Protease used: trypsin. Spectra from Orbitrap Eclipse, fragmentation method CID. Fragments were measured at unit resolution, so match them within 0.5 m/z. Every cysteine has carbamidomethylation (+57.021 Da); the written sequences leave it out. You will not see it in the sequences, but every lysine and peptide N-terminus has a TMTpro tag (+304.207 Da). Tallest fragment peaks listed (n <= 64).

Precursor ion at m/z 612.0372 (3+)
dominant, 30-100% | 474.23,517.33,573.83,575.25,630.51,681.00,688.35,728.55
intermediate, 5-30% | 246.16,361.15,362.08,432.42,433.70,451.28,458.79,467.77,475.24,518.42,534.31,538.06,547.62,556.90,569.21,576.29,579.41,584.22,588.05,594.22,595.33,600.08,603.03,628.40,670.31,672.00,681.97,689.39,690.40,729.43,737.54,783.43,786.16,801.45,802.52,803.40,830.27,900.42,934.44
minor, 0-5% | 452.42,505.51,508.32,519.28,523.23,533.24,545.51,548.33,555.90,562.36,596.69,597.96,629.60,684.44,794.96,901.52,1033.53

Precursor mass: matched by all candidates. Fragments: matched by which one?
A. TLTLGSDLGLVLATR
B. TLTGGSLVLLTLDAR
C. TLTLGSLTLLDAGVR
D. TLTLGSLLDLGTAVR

B, that is, TLTGGSLVLLTLDAR.

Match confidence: 99%
Ion assignments: y2 (246.16), y3 (361.15), y4 (474.23), y5 (575.25), y6 (688.35), y7 (801.45), y8 (900.42), y8^2 (451.28), y11^2 (579.41), b7 (934.44), b7^2 (467.77), b8 (1033.53), b8^2 (517.33), b9^2 (573.83), b10^2 (630.51), b11^2 (681.00), b12^2 (737.54), b13^2 (794.96), y6-18 (670.31), y7-18 (783.43), b7-18^2 (458.79), b8-18^2 (508.32), b11-18^2 (672.00), b12-18^2 (728.55), b13-18^2 (786.16), y3 13C (362.08), y4 13C (475.24), y5 13C (576.29), y6 13C (689.39), y7 13C (802.52), y8 13C (901.52)